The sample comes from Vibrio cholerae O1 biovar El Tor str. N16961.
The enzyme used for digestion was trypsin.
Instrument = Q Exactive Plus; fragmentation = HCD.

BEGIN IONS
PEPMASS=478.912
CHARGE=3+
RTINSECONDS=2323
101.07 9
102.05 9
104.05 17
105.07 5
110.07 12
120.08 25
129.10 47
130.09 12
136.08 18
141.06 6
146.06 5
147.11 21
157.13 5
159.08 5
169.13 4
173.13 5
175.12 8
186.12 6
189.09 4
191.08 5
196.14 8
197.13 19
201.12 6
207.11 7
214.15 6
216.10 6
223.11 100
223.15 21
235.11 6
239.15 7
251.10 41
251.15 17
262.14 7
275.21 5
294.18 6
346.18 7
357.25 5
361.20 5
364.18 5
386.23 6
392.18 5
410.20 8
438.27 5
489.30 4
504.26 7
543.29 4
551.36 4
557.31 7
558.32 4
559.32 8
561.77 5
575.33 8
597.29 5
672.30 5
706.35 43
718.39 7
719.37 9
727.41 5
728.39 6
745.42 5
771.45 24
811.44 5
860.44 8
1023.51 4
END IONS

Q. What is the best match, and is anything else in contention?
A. QLADFDQQKVDK (confidence 0.99)

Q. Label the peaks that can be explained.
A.
  147.11 y1
  262.14 y2
  361.20 y3
  489.30 y4
  745.42 y6
  860.44 y7
  504.26 y8++
  561.77 y9++
  597.29 y10++
  129.10 y1-H2O
  130.09 y1-NH3
  727.41 y6-H2O
  728.39 y6-NH3
  410.20 b4-H2O
  672.30 b6-H2O
  101.07 a1
  214.15 a2
  120.08 imm F

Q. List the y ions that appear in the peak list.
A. y1, y2, y3, y4, y6, y7, y8, y9 and y10.

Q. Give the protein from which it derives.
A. Transcriptional regulatory protein (VC_1604, Q9KRN2), residues 128 to 139.

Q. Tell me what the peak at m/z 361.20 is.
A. The ion observed at m/z 361.20 is y3. It represents the last 3 residues (VDK), charge 1+.